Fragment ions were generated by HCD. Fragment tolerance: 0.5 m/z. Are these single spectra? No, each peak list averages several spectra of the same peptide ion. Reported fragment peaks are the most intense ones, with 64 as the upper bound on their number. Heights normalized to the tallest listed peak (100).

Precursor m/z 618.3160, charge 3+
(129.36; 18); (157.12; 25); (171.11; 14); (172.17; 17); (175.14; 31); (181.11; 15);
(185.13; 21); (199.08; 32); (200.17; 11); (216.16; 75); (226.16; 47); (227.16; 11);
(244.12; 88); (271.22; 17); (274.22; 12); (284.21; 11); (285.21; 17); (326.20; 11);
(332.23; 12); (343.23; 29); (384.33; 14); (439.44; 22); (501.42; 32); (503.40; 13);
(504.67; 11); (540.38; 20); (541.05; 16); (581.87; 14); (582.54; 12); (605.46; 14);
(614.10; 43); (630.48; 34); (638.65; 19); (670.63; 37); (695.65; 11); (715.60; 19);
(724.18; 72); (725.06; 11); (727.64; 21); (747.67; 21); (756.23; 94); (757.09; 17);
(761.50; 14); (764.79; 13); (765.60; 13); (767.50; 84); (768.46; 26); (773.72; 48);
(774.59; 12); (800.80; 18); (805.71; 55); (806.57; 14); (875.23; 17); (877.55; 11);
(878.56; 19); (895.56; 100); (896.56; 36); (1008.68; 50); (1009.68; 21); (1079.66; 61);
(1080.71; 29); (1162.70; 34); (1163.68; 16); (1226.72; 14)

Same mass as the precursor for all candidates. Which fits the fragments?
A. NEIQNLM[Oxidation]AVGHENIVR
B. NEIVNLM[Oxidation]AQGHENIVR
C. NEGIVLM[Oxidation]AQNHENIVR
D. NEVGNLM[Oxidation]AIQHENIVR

Best fit: D
Count of matched b and y ions: 8 for A, 8 for B, 14 for C and 20 for D.

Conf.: very high, 99%
Fragment ions: y1 175.14, y2 274.22, y4 501.42, y5 630.48, y6 767.50, y6(2+) 384.33, y7 895.56, y8 1008.68, y9 1079.66, y9(2+) 540.38, y10 1226.72, y10(2+) 614.10, y11(2+) 670.63, y12(2+) 727.64, y13(2+) 756.23, y14(2+) 805.71, b2 244.12, b3 343.23, y1-18 157.12, y7-18 877.55, y7-17 878.56, b2-18 226.16, b3-17 326.20, a2 216.16, y13(3+) or y8(2+) 504.67, y6 iso1 768.46, y7 iso1 896.56, y8 iso1 1009.68, y9 iso1 1080.71